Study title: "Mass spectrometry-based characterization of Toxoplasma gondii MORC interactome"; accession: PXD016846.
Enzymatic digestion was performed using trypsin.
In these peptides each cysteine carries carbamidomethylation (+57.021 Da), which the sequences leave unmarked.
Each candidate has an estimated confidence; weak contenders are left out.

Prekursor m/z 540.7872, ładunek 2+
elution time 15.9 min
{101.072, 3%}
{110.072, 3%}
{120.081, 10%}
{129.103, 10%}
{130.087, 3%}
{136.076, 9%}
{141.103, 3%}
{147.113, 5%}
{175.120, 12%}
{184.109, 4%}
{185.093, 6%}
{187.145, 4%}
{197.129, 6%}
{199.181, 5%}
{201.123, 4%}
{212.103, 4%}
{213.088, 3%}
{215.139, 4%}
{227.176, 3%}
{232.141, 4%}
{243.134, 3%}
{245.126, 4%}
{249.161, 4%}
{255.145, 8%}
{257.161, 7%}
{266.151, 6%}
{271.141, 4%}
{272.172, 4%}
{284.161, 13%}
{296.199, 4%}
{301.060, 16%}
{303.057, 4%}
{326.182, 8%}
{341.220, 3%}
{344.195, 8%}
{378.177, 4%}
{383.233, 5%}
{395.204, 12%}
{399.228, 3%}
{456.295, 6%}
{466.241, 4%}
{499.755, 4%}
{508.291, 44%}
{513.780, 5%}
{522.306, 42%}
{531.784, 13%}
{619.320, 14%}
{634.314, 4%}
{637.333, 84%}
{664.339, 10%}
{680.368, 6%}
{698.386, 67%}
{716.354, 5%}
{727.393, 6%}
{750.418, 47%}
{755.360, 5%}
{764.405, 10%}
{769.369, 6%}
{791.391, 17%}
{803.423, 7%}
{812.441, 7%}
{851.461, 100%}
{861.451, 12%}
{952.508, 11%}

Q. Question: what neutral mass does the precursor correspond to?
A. The calculation (m/z − 1.00728) × 2 returns 1079.560 Da.

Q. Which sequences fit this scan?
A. QTTLELYGR (near certain)

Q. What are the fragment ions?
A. {"175.120": "y1", "232.141": "y2", "395.204": "y3", "508.291": "y4", "637.333": "y5", "750.418": "y6", "851.461": "y7", "952.508": "y8", "378.177": "y3-NH3", "619.320": "y5-H2O", "212.103": "b2-H2O", "213.088": "b2-NH3", "101.072": "a1", "531.784": "precursor-H2O++", "187.145": "int. TL-CO", "197.129": "int. TL-H2O", "215.139": "int. TL", "243.134": "int. LE", "136.076": "immonium Y"}